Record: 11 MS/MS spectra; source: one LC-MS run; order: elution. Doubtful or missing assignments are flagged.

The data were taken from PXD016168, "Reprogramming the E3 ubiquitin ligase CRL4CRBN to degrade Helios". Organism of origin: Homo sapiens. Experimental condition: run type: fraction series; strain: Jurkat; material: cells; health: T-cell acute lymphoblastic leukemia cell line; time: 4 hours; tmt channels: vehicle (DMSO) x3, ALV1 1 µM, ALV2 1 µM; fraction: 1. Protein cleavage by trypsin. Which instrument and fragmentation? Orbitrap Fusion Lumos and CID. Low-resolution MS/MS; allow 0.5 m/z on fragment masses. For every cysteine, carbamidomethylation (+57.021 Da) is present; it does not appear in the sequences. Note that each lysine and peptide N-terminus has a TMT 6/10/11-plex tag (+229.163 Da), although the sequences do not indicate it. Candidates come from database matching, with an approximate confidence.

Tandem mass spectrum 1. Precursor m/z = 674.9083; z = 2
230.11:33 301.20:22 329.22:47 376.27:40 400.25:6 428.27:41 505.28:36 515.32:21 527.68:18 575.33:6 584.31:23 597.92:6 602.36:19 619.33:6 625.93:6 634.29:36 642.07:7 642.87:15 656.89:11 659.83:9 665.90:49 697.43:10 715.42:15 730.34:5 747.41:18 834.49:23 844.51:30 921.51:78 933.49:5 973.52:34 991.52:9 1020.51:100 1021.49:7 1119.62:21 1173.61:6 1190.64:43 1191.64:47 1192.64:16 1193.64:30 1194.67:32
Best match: VVSSIEQ[+0.9840]K (very strong)
Ion assignments: 1020.51 (y7); 921.51 (y6); 665.90 (prec-H2O^2); 329.22 (b1); 428.27 (b2); 376.27 (y1); 634.29 (y3); 505.28 (y2); 973.52 (b7); 844.51 (b6); 834.49 (y5); 584.31 (b4-H2O); 301.20 (a1); 515.32 (b3); 602.36 (b4); 747.41 (y4); 715.42 (b5); 697.43 (b5-H2O); 1021.49 (y7+i); 400.25 (a2); 730.34 (y4-NH3)

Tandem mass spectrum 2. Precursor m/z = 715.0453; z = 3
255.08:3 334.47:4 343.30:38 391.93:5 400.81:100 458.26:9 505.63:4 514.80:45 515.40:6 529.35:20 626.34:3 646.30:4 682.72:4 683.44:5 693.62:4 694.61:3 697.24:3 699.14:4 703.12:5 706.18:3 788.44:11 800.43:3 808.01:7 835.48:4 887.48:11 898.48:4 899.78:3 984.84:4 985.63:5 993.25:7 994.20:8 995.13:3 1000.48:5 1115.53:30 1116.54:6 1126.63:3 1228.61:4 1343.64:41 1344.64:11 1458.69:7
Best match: DEATAAVIDLN[+0.9840]DRPIGSR (very strong)
Ion assignments: 400.81 (y7^2); 514.80 (y9^2); 1343.64 (b11); 343.30 (y6^2); 1115.53 (b9); 529.35 (y5); 788.44 (b6); 887.48 (b7); 1344.64 (b11+i); 458.26 (y8^2); 808.01 (b13^2); 1458.69 (b12); 1116.54 (b9+i); 1000.48 (b8); 898.48 (y8-NH3); 984.84 (b17^2); 646.30 (b4); 835.48 (y16^2); 1228.61 (b10); 800.43 (y7)

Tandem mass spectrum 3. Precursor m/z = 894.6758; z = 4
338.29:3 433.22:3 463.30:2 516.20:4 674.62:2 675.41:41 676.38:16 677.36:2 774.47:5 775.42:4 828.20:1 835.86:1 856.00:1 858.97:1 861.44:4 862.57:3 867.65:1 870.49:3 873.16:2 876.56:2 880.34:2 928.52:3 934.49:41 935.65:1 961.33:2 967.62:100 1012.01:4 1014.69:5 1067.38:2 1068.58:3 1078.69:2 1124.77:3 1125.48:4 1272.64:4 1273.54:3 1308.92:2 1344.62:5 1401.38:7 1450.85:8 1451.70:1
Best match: DTMDLESSSSEEEKEDDDDALVPDSK with an M+2 precursor (strong)
Ion assignments: 675.41 (y4); 934.49 (b6); 676.38 (y4+i); 774.47 (y5); 338.29 (y4^2); 870.49 (y6-NH3); 1308.92 (b19^2); 463.30 (y2); 935.65 (b6+i)

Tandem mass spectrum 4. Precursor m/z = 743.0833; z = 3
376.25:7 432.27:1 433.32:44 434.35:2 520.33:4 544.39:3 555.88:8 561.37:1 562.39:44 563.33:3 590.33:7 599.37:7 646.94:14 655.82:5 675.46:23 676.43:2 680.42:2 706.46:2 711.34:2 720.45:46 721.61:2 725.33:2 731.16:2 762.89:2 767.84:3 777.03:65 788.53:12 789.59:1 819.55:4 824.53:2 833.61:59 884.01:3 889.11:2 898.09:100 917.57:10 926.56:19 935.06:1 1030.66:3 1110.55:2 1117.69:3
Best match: VS[+27.9949]HVSTGGGASLELLEGK (weak); else VSHVS[+27.9949]TGGGASLELLEGK (very weak); else VSHVST[+27.9949]GGGASLELLEGK (very weak)
Ion assignments for the leading candidate: 898.09 (b16^2); 777.03 (b14^2); 833.61 (b15^2); 720.45 (b13^2); 433.32 (y2); 562.39 (y3); 675.46 (y4); 926.56 (b17^2); 646.94 (b12-H2O^2); 788.53 (y5); 917.57 (y6); 555.88 (b10^2); 599.37 (b11^2); 376.25 (y1); 590.33 (b11-H2O^2); 655.82 (b12^2); 520.33 (b9^2); 1030.66 (y7); 1117.69 (y8); 544.39 (y3-H2O); 434.35 (y2+i); 711.34 (b13-H2O^2); 1110.55 (b10); 676.43 (y4+i); 680.42 (b4); 789.59 (y5+i)

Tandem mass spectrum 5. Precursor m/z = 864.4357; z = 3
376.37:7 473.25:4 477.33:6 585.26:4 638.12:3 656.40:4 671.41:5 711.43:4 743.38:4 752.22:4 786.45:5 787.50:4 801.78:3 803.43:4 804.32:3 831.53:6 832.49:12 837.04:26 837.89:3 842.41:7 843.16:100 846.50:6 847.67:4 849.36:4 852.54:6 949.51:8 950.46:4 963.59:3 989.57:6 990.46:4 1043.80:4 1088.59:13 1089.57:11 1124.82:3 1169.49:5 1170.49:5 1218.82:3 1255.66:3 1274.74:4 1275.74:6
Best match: LGAGQFGEVWM[+15.9949]GYYN[+0.9840]GHTK with an M+1 precursor (strong)
Ion assignments: 1088.59 (b9); 832.49 (a7); 1089.57 (b9+i); 949.51 (y6); 376.37 (y1); 842.41 (b7-H2O); 477.33 (y2); 989.57 (b8); 671.41 (y4); 1169.49 (y8); 990.46 (b8+i); 803.43 (b6); 656.40 (b5); 1274.74 (b10); 950.46 (y6+i); 585.26 (y8^2); 711.43 (b11^2)

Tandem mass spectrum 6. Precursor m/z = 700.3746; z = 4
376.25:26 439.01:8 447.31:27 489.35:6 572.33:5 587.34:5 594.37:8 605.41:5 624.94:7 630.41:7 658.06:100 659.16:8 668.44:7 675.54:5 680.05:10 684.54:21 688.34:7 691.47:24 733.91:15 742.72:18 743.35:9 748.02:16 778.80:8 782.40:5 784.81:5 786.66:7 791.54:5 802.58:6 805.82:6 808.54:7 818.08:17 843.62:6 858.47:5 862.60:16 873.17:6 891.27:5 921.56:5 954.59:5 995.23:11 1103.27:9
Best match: SSILLDVKPW[+31.9898]DDETDM[+15.9949]AK (strong)
Ion assignments: 658.06 (b8^2); 447.31 (y2); 376.25 (y1); 742.72 (y10^2); 733.91 (y10-H2O^2); 995.23 (b13^2); 1103.27 (b15^2); 594.37 (y3); 630.41 (b4); 489.35 (a3); 873.17 (b11^2); 858.47 (b6)

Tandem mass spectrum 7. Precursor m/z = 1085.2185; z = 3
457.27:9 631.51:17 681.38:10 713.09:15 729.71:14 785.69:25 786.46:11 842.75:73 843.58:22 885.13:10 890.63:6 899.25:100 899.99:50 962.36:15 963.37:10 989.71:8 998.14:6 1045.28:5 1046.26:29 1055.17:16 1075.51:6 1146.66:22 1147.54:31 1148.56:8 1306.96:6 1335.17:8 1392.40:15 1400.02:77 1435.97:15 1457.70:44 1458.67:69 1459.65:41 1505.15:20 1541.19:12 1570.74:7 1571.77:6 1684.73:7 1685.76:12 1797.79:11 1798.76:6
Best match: ADHQPLTEAS[+27.9949]YVNLPTIALCNTDSPLR (very weak); else ADHQPLT[+27.9949]EASYVNLPTIALCNTDSPLR (very weak)
Ion assignments for the leading candidate: 899.25 (b14^2); 842.75 (b13^2 or y15^2); 1457.70 (y13); 785.69 (b12^2 or y14^2); 1146.66 (y10 or b19^2); 962.36 (y8); 729.71 (y13^2); 681.38 (b4); 963.37 (y8+i); 1684.73 (y15); 1570.74 (y14); 1571.77 (y14+i); 1075.51 (y9); 998.14 (b16^2)

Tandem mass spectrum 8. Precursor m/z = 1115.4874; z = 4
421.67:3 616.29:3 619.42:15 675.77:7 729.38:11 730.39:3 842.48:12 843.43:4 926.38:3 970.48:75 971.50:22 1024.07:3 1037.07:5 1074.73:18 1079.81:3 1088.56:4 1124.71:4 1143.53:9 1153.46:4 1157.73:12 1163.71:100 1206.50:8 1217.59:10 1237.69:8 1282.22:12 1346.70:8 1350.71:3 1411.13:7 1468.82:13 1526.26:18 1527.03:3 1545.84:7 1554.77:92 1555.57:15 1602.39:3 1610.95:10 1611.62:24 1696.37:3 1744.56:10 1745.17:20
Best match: EQELLQPGILGDDEEEEEEEEEVEEDLETDGHCAER with an M+1 precursor (strong)
Ion assignments: 1163.71 (y30^3); 1554.77 (y26^2); 970.48 (b6); 1611.62 (y27^2); 971.50 (b6+i); 1745.17 (y30^2); 1526.26 (y25^2); 1074.73 (y27^3); 619.42 (b9^2); 1468.82 (y24^2); 842.48 (b5); 1282.22 (y21^2); 729.38 (b4 or y6); 1217.59 (y20^2); 1206.50 (b19^2 or y31^3); 1237.69 (b9); 1346.70 (y22^2); 1411.13 (y23^2); 1037.07 (y26^3); 1088.56 (y18^2); 843.43 (b5+i); 1124.71 (b8); 616.29 (b3); 1696.37 (y29^2); 1350.71 (b10); 1024.07 (y17^2)

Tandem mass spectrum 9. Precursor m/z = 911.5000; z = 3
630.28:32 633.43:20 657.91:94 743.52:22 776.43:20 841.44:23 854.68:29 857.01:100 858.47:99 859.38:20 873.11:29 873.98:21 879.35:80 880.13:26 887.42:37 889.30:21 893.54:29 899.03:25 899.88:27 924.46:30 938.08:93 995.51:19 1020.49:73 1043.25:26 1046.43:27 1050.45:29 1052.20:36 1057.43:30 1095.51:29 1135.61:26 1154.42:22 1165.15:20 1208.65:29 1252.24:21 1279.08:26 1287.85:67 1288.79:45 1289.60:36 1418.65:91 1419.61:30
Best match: SSILLDVKPWDDET[-18.0106]DMAK (weak); else SSILLDVKPWDDETD[-18.0106]MAK (very weak)
Ion assignments for the leading candidate: 857.01 (b11^2); 858.47 (b6); 657.91 (b8^2); 938.08 (y12^2); 1418.65 (y10); 1020.49 (y7); 1052.20 (y14^2); 630.28 (b4); 1419.61 (y10+i); 1208.65 (y17^2); 1135.61 (y8); 1043.25 (y14-H2O^2); 743.52 (b5); 776.43 (y5); 859.38 (b6+i); 1165.15 (y16^2); 995.51 (y13^2)

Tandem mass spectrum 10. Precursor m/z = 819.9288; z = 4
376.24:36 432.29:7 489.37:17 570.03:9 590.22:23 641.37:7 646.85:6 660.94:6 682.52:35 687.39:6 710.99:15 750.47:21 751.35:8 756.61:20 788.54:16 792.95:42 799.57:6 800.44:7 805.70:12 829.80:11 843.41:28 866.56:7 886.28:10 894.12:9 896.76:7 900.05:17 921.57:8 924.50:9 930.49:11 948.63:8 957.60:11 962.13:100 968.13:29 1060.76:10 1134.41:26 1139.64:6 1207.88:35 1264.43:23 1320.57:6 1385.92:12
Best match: HVGPGVLSMANAGPNTN[+0.9840]GSQFFICTIK (moderate); else HVGPGVLSMANAGPN[+0.9840]TNGSQFFICTIK (very weak)
Ion assignments for the leading candidate: 376.24 (y1); 1207.88 (b22^2); 682.52 (b12^2); 1134.41 (b21^2); 590.22 (y3 or b10^2); 1264.43 (b23^2); 750.47 (y4); 489.37 (y2); 710.99 (b13^2); 1385.92 (b25-H2O^2); 957.60 (y15^2); 1060.76 (b20^2); 924.50 (b17^2); 751.35 (y4+i); 948.63 (y15-H2O^2 or a8); 432.29 (y5^2); 646.85 (b11^2); 1139.64 (y7-H2O)

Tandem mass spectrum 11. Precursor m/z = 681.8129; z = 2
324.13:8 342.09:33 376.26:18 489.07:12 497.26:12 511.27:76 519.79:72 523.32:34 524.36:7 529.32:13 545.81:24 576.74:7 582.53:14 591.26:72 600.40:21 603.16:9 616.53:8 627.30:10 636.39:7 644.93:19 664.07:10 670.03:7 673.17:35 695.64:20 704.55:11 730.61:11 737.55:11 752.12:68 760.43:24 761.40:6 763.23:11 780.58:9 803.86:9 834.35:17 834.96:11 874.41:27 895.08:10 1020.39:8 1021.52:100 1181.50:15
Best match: LWACNFCY (very strong)
Ion assignments: 1021.52 (b6); 511.27 (b2-H2O); 673.17 (prec-H2O^2); 342.09 (y2); 874.41 (b5); 760.43 (b4); 600.40 (b3); 834.35 (y6); 1181.50 (b7); 529.32 (b2); 489.07 (y3); 763.23 (y5); 603.16 (y4); 1020.39 (y7); 324.13 (y2-H2O); 761.40 (b4+i)